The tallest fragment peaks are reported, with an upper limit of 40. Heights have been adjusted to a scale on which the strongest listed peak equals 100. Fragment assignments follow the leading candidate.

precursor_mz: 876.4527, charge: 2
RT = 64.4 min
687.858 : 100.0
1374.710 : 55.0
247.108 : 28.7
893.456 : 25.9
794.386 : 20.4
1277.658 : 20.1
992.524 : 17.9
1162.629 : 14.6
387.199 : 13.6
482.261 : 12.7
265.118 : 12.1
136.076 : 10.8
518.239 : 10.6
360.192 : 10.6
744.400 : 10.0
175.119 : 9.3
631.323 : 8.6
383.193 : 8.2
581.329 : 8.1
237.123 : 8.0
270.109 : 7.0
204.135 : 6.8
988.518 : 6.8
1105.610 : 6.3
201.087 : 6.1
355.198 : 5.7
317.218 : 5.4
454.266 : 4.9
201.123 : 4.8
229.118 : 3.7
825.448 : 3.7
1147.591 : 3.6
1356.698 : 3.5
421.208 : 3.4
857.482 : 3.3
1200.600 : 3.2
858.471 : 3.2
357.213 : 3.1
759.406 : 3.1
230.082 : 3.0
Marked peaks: y1 at 175.119; y3 at 387.199; y4 at 518.239; y5 at 631.323; y6 at 794.386; y7 at 893.456; y8 at 992.524; y9 at 1105.610; y10 at 1162.629; y11 at 1277.658; y12 at 1374.710; y12^2 at 687.858; y13^2 at 744.400; b2 at 265.118; y12-18 at 1356.698; b2-18 at 247.108; b3-18 at 360.192; a2 at 237.123; internal-PN[Deamidated]G at 270.109; internal-LPN[Deamidated]G at 383.193; internal-PN[Deamidated]GLV at 482.261; internal-PN[Deamidated]GLVV at 581.329; Imm-Y at 136.076
Putative IDs:
* YTLPN[Deamidated]GLVVYLMPDR | 0.99
Modified residues: deamidation on N5
Elemental formula: C81H126N18O23S
Monoisotopic mass: 1750.8964 Da
Explained intensity: 85%
Cleavages seen: 12 of 14
Protein match: Processing protease (ymxG, P74016)
Residues: 81-95
Taxon: Synechocystis sp.

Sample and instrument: Organism: Synechocystis sp. PCC 6803 substr. GT-I. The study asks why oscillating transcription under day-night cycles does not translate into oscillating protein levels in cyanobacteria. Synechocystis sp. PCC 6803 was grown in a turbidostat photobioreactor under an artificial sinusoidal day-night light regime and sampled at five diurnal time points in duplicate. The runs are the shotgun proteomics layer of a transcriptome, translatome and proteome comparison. Experimental condition: strain: PCC 6803 substrain GT-I; material: cells; medium: BG-11; setting: turbidostat photobioreactor, artificial day-night light regime, 7% CO2. enzyme=trypsin. Instrument: Q Exactive HF (fragmentation by HCD).